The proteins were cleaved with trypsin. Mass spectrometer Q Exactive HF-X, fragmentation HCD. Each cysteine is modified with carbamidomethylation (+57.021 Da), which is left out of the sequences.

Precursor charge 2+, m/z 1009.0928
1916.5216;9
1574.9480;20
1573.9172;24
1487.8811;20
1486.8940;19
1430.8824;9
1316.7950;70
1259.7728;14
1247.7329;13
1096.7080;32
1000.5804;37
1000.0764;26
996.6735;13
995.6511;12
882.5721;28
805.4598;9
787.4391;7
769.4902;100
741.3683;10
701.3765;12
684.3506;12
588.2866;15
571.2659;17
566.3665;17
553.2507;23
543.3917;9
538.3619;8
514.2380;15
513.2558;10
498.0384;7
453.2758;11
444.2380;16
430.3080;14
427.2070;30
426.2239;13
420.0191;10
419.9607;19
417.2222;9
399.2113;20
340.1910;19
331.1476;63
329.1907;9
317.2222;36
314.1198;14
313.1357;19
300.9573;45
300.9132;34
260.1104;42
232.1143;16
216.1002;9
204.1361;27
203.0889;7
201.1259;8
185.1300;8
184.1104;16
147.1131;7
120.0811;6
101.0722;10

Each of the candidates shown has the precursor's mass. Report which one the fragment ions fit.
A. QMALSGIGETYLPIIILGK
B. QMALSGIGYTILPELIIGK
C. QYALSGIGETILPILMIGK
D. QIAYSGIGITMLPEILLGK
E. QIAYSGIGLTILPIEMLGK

B
Match counts for b and y ions: 13 for A, 17 for B, 3 for C, 7 for D and 4 for E.

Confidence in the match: 0.99
Peaks accounted for:
ion	m/z
a1	101.0722
y1	147.1131
int AL	185.1300
int LS	201.1259
int MA	203.0889
y2	204.1361
a2	232.1143
b2	260.1104
b3-H2O	313.1357
b3-NH3	314.1198
y3	317.2222
b3	331.1476
int LPE	340.1910
b4-H2O	426.2239
b4-NH3	427.2070
y4	430.3080
b4	444.2380
int ILPE	453.2758
b5-H2O	513.2558
b5-NH3	514.2380
y5	543.3917
b6-NH3	571.2659
b6	588.2866
b7-NH3	684.3506
b7	701.3765
b8-NH3	741.3683
y7	769.4902
y8	882.5721
y9	995.6511
precursor-H2O^2	1000.0764
precursor-NH3^2	1000.5804
y10	1096.7080
y11	1259.7728
y12	1316.7950
y14	1486.8940
y15	1573.9172